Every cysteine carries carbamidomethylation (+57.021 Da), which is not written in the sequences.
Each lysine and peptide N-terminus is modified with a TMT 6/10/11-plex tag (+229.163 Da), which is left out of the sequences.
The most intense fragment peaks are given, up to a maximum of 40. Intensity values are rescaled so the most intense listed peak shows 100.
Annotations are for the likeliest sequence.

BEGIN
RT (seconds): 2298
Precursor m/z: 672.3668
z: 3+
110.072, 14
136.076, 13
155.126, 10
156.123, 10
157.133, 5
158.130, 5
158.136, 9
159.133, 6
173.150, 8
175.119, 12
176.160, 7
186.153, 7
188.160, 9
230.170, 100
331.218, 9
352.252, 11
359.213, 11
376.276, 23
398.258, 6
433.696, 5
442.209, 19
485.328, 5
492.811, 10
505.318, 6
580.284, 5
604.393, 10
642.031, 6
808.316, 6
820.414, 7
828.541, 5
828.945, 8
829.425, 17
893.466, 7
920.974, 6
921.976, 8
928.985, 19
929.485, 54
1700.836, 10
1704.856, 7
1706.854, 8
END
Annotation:
- y(1), 376.276
- y(2), 505.318
- y(5), 828.541
- y(9)^2, 828.945
- b(1), 359.213
- b(9)^2, 820.414
- a(1), 331.218
- tag ion, 230.170
Peptide: ECCEKPLLEK + a sodium ion in place of a proton (+21.982 Da) (site open)
Confidence: low, 40%
Close rivals: n/a
Measured neutral mass: 2014.079 Da

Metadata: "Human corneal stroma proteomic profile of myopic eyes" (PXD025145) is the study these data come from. Source organism: Homo sapiens. Sample details: run type: fraction series; material: corneal stroma tissue (surgical lenticule); clinical group: myopia; tmt channels: low myopia (3 pools) and high myopia (3 pools); fraction: fraction 5. The digestion used trypsin. Which instrument and fragmentation? Q Exactive and HCD.